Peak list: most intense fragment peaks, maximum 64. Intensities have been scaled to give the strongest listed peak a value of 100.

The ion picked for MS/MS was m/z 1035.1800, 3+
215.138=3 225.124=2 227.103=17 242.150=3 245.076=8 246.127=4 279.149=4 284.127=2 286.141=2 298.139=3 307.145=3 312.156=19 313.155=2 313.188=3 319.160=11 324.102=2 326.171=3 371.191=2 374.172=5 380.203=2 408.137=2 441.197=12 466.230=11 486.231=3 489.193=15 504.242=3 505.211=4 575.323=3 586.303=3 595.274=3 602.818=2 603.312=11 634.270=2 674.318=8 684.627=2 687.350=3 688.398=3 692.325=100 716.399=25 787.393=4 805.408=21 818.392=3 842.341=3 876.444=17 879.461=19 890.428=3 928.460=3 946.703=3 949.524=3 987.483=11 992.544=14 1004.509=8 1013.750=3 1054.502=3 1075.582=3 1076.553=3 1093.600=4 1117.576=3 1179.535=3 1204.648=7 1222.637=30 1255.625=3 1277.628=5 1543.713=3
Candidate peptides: {"[+43.0058]-AGGYEVIYLTEPVVEYC[+57.0215]IQALPEFDGK": "90%"}
Modifications: carbamylation on the N-terminus and carbamidomethylation on C17
Formula: C142H211N31O45S
Calculated mass: 3102.4896 Da
Mass error: +9.2 ppm
Bonds covered: 9 of 26
Protein match: Putative endoplasmin-like protein (HSP90B2P, Q58FF3)
Observed mass: 3102.518 Da
Assignments: 215.138 = internal LT, 227.103 = internal EP, 242.150 = internal IQ, 298.139 = y5(2+), 313.188 = internal IQA, 319.160 = y3, 324.102 = internal YC[+57.0215], 326.171 = internal EPV, 374.172 = internal PEF, 466.230 = y4, 595.274 = y5, 674.318 = y6-H2O, 692.325 = y6, 787.393 = y7-H2O, 805.408 = y7, 876.444 = y8, 987.483 = y9-NH3, 1004.509 = y9, 1117.576 = y10, 1277.628 = y11

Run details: Species: Homo sapiens. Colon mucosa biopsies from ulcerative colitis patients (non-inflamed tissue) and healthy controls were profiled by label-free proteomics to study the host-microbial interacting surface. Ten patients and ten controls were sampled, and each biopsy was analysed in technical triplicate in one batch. Experimental condition: material: colon mucosa biopsy (sigmoid); clinical group: healthy control; method: nanoLC C18, Q Exactive Plus, positive DDA, label-free. Fragmentation | HCD.